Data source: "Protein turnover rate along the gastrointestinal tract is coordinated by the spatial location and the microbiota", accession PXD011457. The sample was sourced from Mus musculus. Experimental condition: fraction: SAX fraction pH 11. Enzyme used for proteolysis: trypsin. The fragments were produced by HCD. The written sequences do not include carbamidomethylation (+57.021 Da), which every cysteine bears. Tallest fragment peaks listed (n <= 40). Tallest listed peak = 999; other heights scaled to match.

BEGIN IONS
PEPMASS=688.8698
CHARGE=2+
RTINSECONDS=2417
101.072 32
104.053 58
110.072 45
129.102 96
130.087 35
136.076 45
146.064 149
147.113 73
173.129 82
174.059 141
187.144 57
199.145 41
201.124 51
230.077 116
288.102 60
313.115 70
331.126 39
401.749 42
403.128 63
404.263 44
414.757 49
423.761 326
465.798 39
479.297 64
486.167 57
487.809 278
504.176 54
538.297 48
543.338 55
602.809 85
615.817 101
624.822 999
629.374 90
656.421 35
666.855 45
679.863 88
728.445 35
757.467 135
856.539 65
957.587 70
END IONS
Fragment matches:
104.053 Imm-M
129.102 y1-H2O
130.087 y1-NH3
146.064 a1
147.113 y1
173.129 int. TV-CO
174.059 b1
201.124 int. TV
230.077 int. ND
288.102 b2
313.115 int. NDT-H2O
331.126 int. NDT
403.128 b3
404.263 y3
479.297 y8-NH3++
486.167 b4-H2O
487.809 y8++
504.176 b4
543.338 y4-NH3
615.817 b10++
656.421 y5-NH3
679.863 precursor-H2O++
757.467 y6-NH3
856.539 y7-NH3
957.587 y8-NH3
Possible peptides:
#1 [Acetyl]-MNDTVTIRTRK [0.80]
#2 [Acetyl]-MNDTVTLRTRK [0.15]
I/L variants: identical fragment masses.
Measured neutral mass: 1375.725 Da